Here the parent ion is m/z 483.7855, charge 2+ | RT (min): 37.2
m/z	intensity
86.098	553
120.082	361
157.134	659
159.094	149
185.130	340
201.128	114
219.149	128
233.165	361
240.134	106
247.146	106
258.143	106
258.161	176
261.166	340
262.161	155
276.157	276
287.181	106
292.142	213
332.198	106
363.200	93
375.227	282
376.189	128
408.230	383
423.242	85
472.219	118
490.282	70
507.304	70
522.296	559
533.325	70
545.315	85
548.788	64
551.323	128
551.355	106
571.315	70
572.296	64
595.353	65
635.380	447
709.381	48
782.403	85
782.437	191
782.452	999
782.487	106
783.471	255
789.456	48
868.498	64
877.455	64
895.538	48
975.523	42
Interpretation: ALFLFVEK
ID confidence: confident
Calculated mass: 965.5586 Da
Error: -2.2 ppm
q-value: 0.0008
Species: Schistosoma haematobium
Stretches of unproven order: E7-K8
Interpreted peaks:
- 86.098: imm. L/I
- 120.082: imm. F
- 157.134: a2
- 185.130: b2
- 219.149: int(FV-CO)
- 247.146: int(FV)
- 258.143: y2-H2O
- 276.157: y2
- 332.198: b3
- 375.227: y3
- 376.189: int(FVE)
- 408.230: int(FLF)
- 507.304: int(FLFV)
- 522.296: y4
- 635.380: y5
- 782.452: y6
- 895.538: y7

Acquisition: Material from Schistosoma haematobium was analysed. Recorded for this sample: run type: fraction series; strain: Egyptian strain; extract: OFFGEL fraction, trypsin digest; fraction: 11. The proteins had been digested by trypsin. MS instrument: TripleTOF 5600.